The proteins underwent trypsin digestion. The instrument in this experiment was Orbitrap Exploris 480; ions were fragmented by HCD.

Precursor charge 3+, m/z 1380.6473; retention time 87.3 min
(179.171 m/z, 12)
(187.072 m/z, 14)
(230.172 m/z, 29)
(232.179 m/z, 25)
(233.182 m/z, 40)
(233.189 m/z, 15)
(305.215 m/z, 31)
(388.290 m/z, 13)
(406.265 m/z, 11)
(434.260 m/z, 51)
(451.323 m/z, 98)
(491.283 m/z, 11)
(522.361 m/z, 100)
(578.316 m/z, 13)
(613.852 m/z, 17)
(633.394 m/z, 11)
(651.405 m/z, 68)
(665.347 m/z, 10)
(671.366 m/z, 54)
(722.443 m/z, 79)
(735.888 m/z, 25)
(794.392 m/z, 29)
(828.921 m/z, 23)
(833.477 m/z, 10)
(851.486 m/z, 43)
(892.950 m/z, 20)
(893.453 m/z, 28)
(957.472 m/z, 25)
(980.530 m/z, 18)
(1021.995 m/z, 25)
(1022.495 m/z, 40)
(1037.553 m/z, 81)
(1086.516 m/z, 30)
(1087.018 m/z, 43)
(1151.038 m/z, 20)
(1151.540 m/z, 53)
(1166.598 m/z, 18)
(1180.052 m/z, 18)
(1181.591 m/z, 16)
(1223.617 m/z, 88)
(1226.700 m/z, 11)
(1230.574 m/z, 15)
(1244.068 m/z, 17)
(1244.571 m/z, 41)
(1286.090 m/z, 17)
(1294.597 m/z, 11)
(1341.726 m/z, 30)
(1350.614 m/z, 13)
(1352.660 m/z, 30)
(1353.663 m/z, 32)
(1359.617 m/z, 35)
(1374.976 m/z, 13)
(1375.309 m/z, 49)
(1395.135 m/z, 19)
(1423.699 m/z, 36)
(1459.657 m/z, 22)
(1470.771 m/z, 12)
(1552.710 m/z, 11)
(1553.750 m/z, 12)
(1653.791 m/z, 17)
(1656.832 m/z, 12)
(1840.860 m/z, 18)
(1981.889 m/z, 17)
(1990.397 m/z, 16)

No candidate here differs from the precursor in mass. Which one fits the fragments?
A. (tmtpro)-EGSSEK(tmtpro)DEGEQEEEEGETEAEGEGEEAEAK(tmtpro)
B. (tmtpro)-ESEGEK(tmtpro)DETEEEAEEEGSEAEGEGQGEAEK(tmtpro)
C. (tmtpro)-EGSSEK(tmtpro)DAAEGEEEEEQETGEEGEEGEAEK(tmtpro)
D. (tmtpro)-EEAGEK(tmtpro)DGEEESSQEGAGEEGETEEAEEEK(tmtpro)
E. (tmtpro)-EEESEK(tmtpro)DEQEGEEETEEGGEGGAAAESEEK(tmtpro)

Answer: A
The b and y ions that match come to 32 for A, 3 for B, 11 for C, 3 for D and 2 for E.

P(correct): 99%
Ion assignments:
internal EG: 187.07
whole tag: 305.22
a1: 406.27
b1: 434.26
y1: 451.32
b2: 491.28
y2: 522.36
b3: 578.32
b6^2: 613.85
y3-H2O: 633.39
y3: 651.41
b4: 665.35
b7^2: 671.37
y4: 722.44
b8^2: 735.89
b5: 794.39
b10^2: 828.92
y5-H2O: 833.48
y5: 851.49
b11^2: 892.95
b11^2+i: 893.45
b12^2: 957.47
y6: 980.53
b13^2: 1022.00
b13^2+i: 1022.50
y7: 1037.55
b14^2: 1086.52
b14^2+i: 1087.02
b15^2: 1151.04
b15^2+i: 1151.54
y8: 1166.60
y9: 1223.62
b6: 1226.70
b17^2: 1244.07
b17^2+i: 1244.57
b18-NH3^2: 1286.09
b18^2: 1294.60
b7: 1341.73
b19-NH3^2: 1350.61
y10: 1352.66
y10+i: 1353.66
parent-NH3^3: 1374.98
parent-NH3^3+i: 1375.31
y11: 1423.70
b8: 1470.77
y13: 1653.79
b10: 1656.83